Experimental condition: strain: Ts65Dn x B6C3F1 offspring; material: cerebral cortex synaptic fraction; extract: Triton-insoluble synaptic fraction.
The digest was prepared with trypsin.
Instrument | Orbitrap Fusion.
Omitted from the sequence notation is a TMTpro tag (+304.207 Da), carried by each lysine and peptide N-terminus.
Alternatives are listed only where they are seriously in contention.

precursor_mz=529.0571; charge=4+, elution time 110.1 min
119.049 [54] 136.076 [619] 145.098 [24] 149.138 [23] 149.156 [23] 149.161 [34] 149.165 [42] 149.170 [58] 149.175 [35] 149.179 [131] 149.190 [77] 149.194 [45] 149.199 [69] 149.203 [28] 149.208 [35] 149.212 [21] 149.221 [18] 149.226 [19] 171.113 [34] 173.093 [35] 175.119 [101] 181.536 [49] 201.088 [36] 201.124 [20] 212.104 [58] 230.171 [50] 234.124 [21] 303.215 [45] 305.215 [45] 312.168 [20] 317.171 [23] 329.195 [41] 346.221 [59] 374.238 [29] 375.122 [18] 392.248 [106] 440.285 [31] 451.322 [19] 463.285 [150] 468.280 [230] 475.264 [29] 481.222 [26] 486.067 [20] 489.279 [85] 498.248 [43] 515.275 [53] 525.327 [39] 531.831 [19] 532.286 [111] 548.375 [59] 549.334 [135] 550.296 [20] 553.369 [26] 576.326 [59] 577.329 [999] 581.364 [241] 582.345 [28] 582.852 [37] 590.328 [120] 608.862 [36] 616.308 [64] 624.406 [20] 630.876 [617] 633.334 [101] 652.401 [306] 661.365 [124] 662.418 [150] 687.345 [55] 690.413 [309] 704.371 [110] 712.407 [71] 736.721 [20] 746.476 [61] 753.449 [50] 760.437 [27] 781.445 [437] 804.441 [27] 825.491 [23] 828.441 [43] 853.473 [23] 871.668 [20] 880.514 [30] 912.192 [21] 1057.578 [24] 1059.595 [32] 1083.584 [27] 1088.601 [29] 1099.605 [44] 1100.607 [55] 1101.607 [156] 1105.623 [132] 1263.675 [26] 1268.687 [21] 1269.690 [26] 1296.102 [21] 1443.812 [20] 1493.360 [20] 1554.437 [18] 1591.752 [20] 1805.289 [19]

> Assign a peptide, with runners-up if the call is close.
SANIYPNFRPTPK
Probability: 99%

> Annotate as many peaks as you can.
y1 = 451.322, y2 = 548.375, y4 = 746.476, y6(2+) = 525.327, y7(2+) = 582.345, y8(2+) = 630.876, y9(2+) = 712.407, b1 = 392.248, b2 = 463.285, b3 = 577.329, b4 = 690.413, b5 = 853.473, y10-NH3(2+) = 760.437, a3 = 549.334, a4 = 662.418, PN internal = 212.104, PNFR internal = 515.275, imm. Y = 136.076, whole tag = 305.215, y7(2+) M+1 = 582.852

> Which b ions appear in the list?
b1, b2, b3, b4 and b5.

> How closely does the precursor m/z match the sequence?
From the calculated m/z, 529.0567, an error of +0.8 ppm follows.

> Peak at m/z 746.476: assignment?
The signal at m/z 746.476 corresponds to y4, namely the last 4 residues (PTPK), charge 1+.

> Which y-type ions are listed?
y1, y2, y4, y6, y7, y8 and y9.